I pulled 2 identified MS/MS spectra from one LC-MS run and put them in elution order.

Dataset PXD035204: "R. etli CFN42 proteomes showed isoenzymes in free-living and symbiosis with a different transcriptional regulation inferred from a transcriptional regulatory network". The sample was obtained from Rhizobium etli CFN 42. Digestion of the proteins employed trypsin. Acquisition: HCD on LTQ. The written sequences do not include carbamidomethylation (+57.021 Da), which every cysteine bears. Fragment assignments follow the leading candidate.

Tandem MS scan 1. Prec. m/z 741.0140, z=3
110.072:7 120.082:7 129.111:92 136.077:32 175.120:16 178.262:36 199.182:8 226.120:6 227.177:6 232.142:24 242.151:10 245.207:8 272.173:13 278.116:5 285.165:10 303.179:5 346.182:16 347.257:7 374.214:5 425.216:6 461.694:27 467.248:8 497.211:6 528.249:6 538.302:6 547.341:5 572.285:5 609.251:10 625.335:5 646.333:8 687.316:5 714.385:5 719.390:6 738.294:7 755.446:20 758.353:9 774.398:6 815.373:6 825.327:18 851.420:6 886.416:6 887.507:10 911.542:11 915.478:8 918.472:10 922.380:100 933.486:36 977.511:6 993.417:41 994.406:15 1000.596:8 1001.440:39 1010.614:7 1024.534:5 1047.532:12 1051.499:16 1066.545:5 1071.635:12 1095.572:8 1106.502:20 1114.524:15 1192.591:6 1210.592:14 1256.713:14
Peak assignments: y8 (922.380); y9 (993.417); b11 (1001.440); y8^2 (461.694); y2 (232.142); y10 (1106.502); y7 (825.327); y1 (175.120); b12 (1114.524); b13-NH3 (1210.592); b3 (242.151); y5 (609.251); b8 (758.353); int II-CO (199.182); y6 (738.294); int II (227.177); b10 (886.416); b9 (815.373); y9^2 (497.211); b7 (687.316); b6 (572.285)
Leading candidate: AAVMQADAGADIIAPSEMMDGR as its M+1 isotope
Probability: 0.99
Modifications: none | Calculated monoisotopic mass: 2219.0021 Da | Matched intensity: 43% | Protein's organism: Rhizobium etli

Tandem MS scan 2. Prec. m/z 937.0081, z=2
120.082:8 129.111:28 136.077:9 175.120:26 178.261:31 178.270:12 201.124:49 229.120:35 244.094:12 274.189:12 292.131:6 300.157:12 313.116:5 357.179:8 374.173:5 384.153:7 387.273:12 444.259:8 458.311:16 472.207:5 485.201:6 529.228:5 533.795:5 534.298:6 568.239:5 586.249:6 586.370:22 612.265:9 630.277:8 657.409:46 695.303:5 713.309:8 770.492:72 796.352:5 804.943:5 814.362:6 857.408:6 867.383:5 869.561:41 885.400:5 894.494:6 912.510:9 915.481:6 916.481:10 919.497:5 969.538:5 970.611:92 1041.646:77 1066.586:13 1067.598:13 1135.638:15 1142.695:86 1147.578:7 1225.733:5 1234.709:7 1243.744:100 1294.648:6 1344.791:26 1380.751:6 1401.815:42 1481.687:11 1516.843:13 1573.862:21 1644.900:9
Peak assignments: y12 (1243.744); y9 (970.611); y11 (1142.695); y10 (1041.646); y7 (770.492); a2 (201.124); y6 (657.409); y14 (1401.815); y8 (869.561); b2 (229.120); y1 (175.120); y13 (1344.791); y5 (586.370); y16 (1573.862); y4 (458.311); y15 (1516.843); b3 (300.157); y2 (274.189); int AGD (244.094); y3 (387.273); y17 (1644.900); b7-H2O (612.265); b7 (630.277); b8-H2O (713.309); b4 (357.179); b9-H2O (814.362); b5 (472.207); y12-H2O (1225.733); b10-H2O (885.400); b6 (529.228)
Leading candidate: DIAGDGTTTATVLAQAIVR
Probability: 0.99
Modifications: none | Calculated monoisotopic mass: 1871.9953 Da | Matched intensity: 75% | Protein's organism: Rhizobium etli | Cleavage: one end was not made by the enzyme